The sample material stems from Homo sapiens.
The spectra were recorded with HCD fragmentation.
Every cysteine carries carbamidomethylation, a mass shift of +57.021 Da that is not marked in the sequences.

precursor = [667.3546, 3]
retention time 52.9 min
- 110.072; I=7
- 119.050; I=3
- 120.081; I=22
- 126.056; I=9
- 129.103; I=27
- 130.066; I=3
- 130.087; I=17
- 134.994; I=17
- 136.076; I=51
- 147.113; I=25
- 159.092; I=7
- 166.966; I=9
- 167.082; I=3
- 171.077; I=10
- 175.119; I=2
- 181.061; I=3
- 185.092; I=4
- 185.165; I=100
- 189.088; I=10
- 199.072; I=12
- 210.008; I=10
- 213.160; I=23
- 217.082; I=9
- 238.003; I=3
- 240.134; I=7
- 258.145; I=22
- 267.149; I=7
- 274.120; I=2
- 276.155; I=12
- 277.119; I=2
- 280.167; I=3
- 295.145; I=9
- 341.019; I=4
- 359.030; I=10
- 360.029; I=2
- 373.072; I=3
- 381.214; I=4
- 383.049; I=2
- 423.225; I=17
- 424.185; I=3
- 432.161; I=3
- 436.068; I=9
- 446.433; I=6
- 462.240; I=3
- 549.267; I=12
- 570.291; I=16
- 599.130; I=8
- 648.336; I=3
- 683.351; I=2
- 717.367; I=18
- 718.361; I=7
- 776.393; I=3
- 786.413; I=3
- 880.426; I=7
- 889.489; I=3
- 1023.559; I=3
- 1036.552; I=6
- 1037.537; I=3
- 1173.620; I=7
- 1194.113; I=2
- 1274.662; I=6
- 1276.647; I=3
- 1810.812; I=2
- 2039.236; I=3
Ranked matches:
1) LVSEPSITHFLQVSWEK, confident
Calculated mass: 1999.0415 Da
Precursor error: +0.2 ppm
Species: Homo sapiens
Order not fixed by the main ion series: L1-V2, S3-E4, P5-I7
What each peak is: 147.113: y1, 276.155: y2, 462.240: y3, 549.267: y4, 648.336: y5, 776.393: y6, 889.489: y7, 1036.552: y8, 1173.620: y9, 1274.662: y10, 786.413: y13 2+, 213.160: b2, 129.103: y1-H2O, 130.087: y1-NH3, 258.145: y2-H2O, 130.066: y2-NH3 2+, 185.165: a2, 167.082: PS-H2O internal, 185.092: PS internal, 189.088: SE-CO internal, 199.072: SE-H2O internal, 217.082: SE internal, 274.120: SW internal, 683.351: PSITHF internal, 110.072: imm. H, 120.081: imm. F, 159.092: imm. W